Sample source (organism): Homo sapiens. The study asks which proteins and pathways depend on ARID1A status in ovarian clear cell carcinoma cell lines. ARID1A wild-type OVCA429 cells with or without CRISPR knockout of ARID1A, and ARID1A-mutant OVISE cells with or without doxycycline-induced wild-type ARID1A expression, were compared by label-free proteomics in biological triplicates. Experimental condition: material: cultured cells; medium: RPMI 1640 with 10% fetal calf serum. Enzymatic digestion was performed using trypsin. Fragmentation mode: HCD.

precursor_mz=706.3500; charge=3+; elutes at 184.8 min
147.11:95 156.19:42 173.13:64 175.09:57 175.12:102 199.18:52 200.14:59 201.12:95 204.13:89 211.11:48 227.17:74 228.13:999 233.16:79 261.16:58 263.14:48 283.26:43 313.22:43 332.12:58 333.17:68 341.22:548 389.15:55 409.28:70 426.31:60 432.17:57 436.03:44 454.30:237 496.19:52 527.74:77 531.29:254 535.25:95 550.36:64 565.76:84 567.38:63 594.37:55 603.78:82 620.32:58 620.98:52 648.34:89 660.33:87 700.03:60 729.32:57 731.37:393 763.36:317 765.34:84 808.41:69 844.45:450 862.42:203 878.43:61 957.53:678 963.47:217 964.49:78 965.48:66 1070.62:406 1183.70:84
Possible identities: {"[Carbamyl]-EGTQEEAASTLLLAEAQQGK": "90%"}
Mods: carbamylation on the N-terminus; Chemical formula: C87H145N25O36; Calculated mass: 2116.0284 Da; Error: -0.1 ppm; Share of listed intensity explained: 33%; Cleavages seen: 8 of 19; Organism: Homo sapiens; Measured neutral mass: 2116.028 Da; Order taken from the database: E1-T10, A16-Q18
Labelled peaks: 147.11 y1, 204.13 y2, 531.29 y5, 660.33 y6, 731.37 y7, 844.45 y8, 957.53 y9, 964.49 y19-NH3++, 1070.62 y10